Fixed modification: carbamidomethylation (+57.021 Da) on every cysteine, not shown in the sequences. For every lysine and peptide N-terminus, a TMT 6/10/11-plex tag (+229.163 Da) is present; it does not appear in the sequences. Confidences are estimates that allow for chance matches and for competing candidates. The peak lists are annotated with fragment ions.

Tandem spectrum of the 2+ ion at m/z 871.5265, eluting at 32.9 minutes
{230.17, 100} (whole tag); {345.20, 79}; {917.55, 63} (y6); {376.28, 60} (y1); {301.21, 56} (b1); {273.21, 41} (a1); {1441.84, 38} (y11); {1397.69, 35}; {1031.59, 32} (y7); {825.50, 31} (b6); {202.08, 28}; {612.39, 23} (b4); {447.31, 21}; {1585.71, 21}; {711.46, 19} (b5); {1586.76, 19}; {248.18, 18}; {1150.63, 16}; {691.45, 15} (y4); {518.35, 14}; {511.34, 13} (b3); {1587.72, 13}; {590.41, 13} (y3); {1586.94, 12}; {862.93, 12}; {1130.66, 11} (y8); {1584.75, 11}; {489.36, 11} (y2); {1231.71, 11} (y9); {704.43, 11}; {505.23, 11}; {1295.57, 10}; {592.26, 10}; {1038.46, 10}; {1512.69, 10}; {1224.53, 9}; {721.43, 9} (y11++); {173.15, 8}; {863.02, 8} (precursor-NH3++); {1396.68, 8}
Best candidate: APLTVNPETTIK
Est. probability: 0.99
PTMs: only the fixed ones | Chemical formula: C73[13C]8H138N16[15N]2O23 | Calculated monoisotopic mass: 1741.0391 Da | Precursor mass error: -0.4 ppm | Explained intensity: 59% | Bond coverage: 9 of 11 | Residues the ladder does not order: P2-L3, P7-E8

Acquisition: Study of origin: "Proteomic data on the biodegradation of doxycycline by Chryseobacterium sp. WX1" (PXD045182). The sample material stems from Chryseobacterium sp. P567. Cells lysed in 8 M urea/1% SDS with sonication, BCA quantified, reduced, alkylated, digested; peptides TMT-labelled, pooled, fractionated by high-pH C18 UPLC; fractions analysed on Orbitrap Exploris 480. Proteolysis: trypsin. Setup: Orbitrap Exploris 480, HCD.